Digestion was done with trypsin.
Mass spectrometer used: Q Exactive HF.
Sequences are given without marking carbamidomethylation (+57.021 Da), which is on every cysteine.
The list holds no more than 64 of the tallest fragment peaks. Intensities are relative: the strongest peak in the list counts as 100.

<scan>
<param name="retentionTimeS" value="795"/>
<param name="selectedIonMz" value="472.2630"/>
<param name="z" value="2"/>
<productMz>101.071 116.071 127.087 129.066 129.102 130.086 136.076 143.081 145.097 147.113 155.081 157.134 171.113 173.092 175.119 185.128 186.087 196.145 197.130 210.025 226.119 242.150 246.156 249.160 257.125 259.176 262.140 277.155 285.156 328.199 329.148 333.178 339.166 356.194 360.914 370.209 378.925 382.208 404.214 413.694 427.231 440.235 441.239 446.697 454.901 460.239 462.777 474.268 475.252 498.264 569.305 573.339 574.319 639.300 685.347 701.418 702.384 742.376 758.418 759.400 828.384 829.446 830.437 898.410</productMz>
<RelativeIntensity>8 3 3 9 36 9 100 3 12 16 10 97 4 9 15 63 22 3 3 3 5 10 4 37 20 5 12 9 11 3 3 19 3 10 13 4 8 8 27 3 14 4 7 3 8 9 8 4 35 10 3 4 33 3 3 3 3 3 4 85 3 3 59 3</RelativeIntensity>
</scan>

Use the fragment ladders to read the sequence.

The precursor m/z of 472.2630 at charge 2+ translates to a neutral mass of 942.511 Da.

y series from the C-terminal end, starting value H2O + H+ (19.018):
y1 147.113: +128.095 = K
y2 262.140: +115.027 = a mass that would fit D
y3 333.178: +71.038 = A
y4 404.214: +71.036 = A
y5 475.252: +71.038 = A
y6 574.319: +99.067 = V
y7 702.384: +128.065 = Q
y8 759.400: +57.016 = G
y9 830.437: +71.037 = A
MH+ exceeds the last y ion by 113.08, corresponding to L/I

b-ion ladder, read starting at the N-terminus, from a single proton (1.007):
b2 185.128: +184.121 = a gap that fits A + L/I (order open)
b3 242.150: +57.022 = G
b4 370.209: +128.059 = Q

What the steps support is LAGQVAAA[115.027 Da]K; they leave the rest open. Leu and Ile weigh the same, so both are written L.

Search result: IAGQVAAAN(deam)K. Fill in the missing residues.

Gap 115.027 -> N(deam) (115.027)
The whole peptide comes to 942.513 Da, against 942.511 measured.

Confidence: almost certain
Annotated peaks: Imm-Q (101.071), internal AG (129.066), y1-18 (129.102), y1-17 (130.086), internal AA (143.081), y1 (147.113), a2 (157.134), internal VA (171.113), b2 (185.128), internal GQ (186.087), b3 (242.150), internal AGQ (257.125), y2 (262.140), internal GQV (285.156), internal AAAN(deam) (329.148), y3 (333.178), internal AGQV (356.194), b4 (370.209), y4 (404.214), y5 (475.252), y6 (574.319), y7-17 (685.347), y7 (702.384), y8-17 (742.376), y8 (759.400), y9 (830.437)